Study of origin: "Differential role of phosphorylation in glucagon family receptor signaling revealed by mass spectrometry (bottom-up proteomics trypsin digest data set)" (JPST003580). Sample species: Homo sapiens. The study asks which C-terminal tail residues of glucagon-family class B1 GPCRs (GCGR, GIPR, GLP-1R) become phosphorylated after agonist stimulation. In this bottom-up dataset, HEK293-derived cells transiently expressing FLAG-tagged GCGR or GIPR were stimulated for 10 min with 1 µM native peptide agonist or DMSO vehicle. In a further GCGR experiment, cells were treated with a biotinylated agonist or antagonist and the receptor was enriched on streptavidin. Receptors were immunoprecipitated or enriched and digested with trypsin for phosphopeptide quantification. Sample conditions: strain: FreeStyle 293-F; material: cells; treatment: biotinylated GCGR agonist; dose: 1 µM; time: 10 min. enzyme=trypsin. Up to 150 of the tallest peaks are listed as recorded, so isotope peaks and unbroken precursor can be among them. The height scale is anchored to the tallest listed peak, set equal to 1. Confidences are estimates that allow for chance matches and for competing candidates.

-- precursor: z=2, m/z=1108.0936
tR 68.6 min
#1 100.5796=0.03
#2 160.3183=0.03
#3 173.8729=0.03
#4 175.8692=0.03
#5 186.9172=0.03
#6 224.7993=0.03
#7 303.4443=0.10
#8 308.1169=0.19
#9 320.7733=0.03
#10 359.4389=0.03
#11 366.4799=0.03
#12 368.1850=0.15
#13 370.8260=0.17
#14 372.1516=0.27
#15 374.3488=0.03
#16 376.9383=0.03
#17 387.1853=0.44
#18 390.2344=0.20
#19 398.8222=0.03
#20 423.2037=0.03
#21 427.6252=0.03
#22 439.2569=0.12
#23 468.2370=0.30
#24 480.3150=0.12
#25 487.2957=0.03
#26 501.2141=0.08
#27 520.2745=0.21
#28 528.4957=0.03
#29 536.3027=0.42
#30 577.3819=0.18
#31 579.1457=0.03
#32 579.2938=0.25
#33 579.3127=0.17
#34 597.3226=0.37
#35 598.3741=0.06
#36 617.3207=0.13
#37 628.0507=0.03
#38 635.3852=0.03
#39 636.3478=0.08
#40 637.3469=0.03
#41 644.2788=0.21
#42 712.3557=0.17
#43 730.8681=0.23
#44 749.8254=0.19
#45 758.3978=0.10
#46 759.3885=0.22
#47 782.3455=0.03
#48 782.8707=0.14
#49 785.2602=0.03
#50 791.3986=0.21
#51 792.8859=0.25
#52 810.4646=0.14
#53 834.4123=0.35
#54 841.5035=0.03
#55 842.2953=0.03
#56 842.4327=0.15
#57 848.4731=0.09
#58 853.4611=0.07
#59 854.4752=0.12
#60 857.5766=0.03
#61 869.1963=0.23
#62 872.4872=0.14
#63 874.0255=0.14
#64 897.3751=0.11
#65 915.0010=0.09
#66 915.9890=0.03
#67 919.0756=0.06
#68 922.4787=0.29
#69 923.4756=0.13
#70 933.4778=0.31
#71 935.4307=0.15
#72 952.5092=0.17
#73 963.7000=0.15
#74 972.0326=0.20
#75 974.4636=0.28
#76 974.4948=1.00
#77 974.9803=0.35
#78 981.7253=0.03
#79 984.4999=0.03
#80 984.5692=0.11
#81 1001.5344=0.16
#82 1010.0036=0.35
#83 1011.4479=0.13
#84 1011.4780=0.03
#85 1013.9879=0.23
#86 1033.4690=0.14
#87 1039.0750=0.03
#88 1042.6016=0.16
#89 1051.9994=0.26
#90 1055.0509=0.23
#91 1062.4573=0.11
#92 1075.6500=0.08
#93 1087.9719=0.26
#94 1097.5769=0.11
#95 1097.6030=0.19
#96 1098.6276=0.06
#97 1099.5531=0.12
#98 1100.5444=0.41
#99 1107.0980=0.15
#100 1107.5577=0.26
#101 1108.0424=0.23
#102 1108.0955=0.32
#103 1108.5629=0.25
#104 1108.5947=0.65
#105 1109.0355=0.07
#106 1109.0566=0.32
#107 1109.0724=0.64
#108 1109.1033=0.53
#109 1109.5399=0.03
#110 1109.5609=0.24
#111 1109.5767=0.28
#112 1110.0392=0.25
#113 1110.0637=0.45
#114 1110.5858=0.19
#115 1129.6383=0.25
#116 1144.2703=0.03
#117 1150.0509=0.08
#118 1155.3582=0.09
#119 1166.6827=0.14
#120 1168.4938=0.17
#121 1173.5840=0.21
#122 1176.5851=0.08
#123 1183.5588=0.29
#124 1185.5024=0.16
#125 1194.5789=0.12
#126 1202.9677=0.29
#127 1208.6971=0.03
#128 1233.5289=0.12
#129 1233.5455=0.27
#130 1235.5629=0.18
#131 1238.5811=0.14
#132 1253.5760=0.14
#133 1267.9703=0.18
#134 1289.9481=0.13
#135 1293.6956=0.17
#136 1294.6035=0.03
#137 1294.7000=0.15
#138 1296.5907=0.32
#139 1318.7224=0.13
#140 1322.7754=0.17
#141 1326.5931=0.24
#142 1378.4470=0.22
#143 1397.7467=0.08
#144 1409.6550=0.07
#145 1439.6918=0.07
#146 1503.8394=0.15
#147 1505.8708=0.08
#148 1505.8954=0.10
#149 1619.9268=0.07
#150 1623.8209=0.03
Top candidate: [Carbamidomethyl]-SELPLDPLPVPTEEGNPLLK - low, 40%; else none of these - low, 60%
Labelled peaks: b_3+ (387.1853) | b_5-H2O+ (579.3127) | b_5+ (597.3226) | b_6+ (712.3557) | b_7-H2O+ (791.3986) | y_17++ (915.0010) | b_8+ (922.4787) | b_8+ M+1 (923.4756) | b_9-H2O+ (1001.5344) | y_10+ (1097.5769) | precursor++ (1108.0955) | precursor++ M+1 (1108.5947) | y_12+ (1293.6956) | y_12+ M+1 (1294.7000) | y_14+ (1503.8394)